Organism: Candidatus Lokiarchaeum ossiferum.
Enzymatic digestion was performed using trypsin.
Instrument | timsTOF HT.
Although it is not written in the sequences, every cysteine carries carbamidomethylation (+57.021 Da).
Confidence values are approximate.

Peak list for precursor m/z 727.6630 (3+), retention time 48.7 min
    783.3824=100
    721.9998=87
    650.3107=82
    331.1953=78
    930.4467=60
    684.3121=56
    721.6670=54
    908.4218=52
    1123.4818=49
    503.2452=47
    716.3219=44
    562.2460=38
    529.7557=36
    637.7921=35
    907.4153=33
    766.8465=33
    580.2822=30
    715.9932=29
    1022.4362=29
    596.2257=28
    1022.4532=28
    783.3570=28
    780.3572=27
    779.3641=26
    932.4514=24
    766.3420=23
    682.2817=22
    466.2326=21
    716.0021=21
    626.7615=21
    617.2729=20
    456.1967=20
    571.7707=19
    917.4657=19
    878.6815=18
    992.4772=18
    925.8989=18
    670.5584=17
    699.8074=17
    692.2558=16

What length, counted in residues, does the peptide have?
19 residues long.

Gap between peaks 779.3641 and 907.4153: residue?
Observed difference: 128.0512. Matching residue: glutamine (Q). Residue mass: 128.0586.

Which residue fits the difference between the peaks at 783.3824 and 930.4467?
The gap is 147.0643, which matches phenylalanine (F), residue mass 147.0684.

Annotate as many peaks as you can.
331.1953 = y3, 503.2452 = y5, 650.3107 = y6, 779.3641 = y7, 907.4153 = y8, 1022.4362 = y9, 1123.4818 = y10, 562.2460 = y10^2, 699.8074 = y12^2, 456.1967 = b4, 684.3121 = b6, 783.3824 = b7, 930.4467 = b8, 529.7557 = b9^2, 580.2822 = b10^2, 637.7921 = b11^2, 766.3420 = b13^2, 925.8989 = b16^2, 617.2729 = y11-H2O^2, 571.7707 = b10-NH3^2, 721.6670 = precursor-H2O^3, 721.9998 = precursor-NH3^3, 766.8465 = b13^2 M+1

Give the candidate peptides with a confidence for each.
GNHFIDVFQTDQEFGDPSK - 0.99

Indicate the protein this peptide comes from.
Uncharacterized protein (NEF87_002058, A0ABY6HQJ0), residues 145 to 163.

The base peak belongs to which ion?
The peak at m/z 783.3824 is the ion b7, which here means the first 7 residues (GNHFIDV), charge 1+.

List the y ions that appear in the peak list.
y3, y5, y6, y7, y8, y9, y10 and y12.

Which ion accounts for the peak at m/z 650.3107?
At m/z 650.3107 the ion is y6, which denotes the last 6 residues (FGDPSK), charge 1+.